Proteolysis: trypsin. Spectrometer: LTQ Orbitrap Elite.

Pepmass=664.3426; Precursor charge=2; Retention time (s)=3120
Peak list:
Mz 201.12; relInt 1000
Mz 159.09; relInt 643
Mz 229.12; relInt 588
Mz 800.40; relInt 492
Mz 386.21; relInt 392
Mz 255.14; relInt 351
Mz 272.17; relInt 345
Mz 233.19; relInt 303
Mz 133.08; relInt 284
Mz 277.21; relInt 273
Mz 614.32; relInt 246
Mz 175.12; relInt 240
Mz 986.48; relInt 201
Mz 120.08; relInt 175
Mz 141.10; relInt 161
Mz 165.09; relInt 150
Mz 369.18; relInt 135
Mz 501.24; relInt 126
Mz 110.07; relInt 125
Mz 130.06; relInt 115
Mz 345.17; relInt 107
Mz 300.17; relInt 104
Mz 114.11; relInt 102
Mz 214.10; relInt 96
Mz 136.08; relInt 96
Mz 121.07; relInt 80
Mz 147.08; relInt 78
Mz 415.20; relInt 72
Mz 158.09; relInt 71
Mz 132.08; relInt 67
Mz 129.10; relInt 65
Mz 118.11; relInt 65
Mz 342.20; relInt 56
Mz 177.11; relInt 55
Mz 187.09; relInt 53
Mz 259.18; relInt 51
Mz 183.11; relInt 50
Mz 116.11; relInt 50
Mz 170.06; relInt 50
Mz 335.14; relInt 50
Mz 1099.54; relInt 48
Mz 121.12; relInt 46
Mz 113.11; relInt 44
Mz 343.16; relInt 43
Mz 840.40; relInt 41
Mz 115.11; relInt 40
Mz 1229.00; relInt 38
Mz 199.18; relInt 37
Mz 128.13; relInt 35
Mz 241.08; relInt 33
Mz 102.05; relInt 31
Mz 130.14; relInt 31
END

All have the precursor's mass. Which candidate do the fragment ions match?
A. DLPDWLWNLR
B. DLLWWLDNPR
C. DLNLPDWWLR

Choose B, DLLWWLDNPR. In terms of matched b and y ions, the counts are 2 for A, 9 for B and 3 for C.

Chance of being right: 0.99
Fragment matches: {"158.09": "y1-NH3", "159.09": "Imm-W", "175.12": "y1", "201.12": "a2", "229.12": "b2", "255.14": "y2-NH3", "272.17": "y2", "300.17": "int LW", "342.20": "b3", "343.16": "int LDN", "369.18": "y3-NH3", "386.21": "y3", "501.24": "y4", "614.32": "y5", "800.40": "y6", "986.48": "y7"}